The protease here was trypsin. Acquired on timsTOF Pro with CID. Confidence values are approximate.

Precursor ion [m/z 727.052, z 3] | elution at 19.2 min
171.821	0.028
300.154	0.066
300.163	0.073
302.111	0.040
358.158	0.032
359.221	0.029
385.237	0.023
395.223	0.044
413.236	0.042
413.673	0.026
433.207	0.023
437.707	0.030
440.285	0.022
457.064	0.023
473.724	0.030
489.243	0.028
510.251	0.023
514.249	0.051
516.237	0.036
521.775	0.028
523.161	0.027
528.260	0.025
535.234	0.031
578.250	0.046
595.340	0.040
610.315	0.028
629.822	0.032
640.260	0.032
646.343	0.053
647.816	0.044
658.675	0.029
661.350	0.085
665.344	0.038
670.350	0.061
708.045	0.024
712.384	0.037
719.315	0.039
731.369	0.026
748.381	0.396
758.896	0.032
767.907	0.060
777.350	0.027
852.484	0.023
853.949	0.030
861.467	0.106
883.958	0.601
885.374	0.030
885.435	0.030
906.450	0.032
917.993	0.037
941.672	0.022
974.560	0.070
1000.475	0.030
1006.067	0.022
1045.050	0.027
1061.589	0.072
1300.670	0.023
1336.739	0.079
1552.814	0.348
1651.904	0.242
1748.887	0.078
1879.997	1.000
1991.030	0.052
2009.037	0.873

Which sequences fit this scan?
GLEIDVTDFKSLLSGNTELK, probability 0.99

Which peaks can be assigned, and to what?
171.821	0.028 ?
300.154	0.066 b3
300.163	0.073 ?
302.111	0.040 ?
358.158	0.032 internal-EID
359.221	0.029 ?
385.237	0.023 ?
395.223	0.044 b4-H2O
413.236	0.042 b4
413.673	0.026 ?
433.207	0.023 ?
437.707	0.030 ?
440.285	0.022 ?
457.064	0.023 ?
473.724	0.030 ?
489.243	0.028 ?
510.251	0.023 b5-H2O
514.249	0.051 ?
516.237	0.036 ?
521.775	0.028 ?
523.161	0.027 ?
528.260	0.025 b5
535.234	0.031 ?
578.250	0.046 ?
595.340	0.040 y11^2
610.315	0.028 ?
629.822	0.032 ?
640.260	0.032 ?
646.343	0.053 ?
647.816	0.044 ?
658.675	0.029 ?
661.350	0.085 y6
665.344	0.038 ?
670.350	0.061 y18^3
708.045	0.024 y19^3
712.384	0.037 ?
719.315	0.039 ?
731.369	0.026 ?
748.381	0.396 y7
758.896	0.032 ?
767.907	0.060 y14-H2O^2
777.350	0.027 ?
852.484	0.023 ?
853.949	0.030 ?
861.467	0.106 y8
883.958	0.601 y16^2
885.374	0.030 ?
885.435	0.030 ?
906.450	0.032 ?
917.993	0.037 ?
941.672	0.022 ?
974.560	0.070 y9
1000.475	0.030 ?
1006.067	0.022 ?
1045.050	0.027 ?
1061.589	0.072 y10
1300.670	0.023 b12-H2O
1336.739	0.079 y12
1552.814	0.348 y14
1651.904	0.242 y15
1748.887	0.078 y16-H2O
1879.997	1.000 y17
1991.030	0.052 y18-H2O
2009.037	0.873 y18